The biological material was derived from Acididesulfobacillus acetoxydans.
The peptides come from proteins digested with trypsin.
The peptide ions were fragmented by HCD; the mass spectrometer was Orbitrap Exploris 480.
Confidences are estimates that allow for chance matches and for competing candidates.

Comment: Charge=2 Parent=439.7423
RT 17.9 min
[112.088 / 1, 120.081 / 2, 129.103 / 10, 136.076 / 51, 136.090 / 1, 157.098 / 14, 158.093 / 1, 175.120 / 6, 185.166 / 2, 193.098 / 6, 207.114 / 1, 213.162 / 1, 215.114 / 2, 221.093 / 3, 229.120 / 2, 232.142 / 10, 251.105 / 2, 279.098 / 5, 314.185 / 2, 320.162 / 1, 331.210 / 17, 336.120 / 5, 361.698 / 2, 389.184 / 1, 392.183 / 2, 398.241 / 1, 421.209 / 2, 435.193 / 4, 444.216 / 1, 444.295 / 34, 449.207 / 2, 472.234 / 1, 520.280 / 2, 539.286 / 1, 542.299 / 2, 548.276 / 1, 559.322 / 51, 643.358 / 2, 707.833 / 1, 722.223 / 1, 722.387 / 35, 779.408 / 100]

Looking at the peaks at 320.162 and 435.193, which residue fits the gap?
A difference of 115.031 is observed; it matches aspartate (D), residue mass 115.027.

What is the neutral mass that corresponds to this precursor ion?
First m/z − 1.00728, then × 2: 877.470 Da.

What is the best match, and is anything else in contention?
- VGYDLVGR, 99%

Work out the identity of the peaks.
ion	m/z
y7+	779.41
y5+	559.32
imm(Y)	136.08
y6+	722.39
y4+	444.30
y3+	331.21
b2+	157.10
a2+	129.10
y2+	232.14
int. GY-CO	193.10
y1+	175.12
int. YD	279.10
int. GYD	336.12
b4+	435.19
int. GY	221.09
int. GYDL	449.21
y3-NH3+	314.19
int. YD-CO	251.11
y2-NH3+	215.11
int. YDL	392.18
int. DL	229.12
y6++	361.70
int. LV-CO	185.17
a5+	520.28
y5-NH3+	542.30
b5+	548.28
int. LV	213.16
b3+	320.16
imm(R-NH3)	112.09
y1-NH3+	158.09

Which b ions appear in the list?
b2, b3, b4 and b5.

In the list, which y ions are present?
y1, y2, y3, y4, y5, y6 and y7.

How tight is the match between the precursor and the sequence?
The mass error is +4.9 ppm, as the calculated m/z is 439.7402.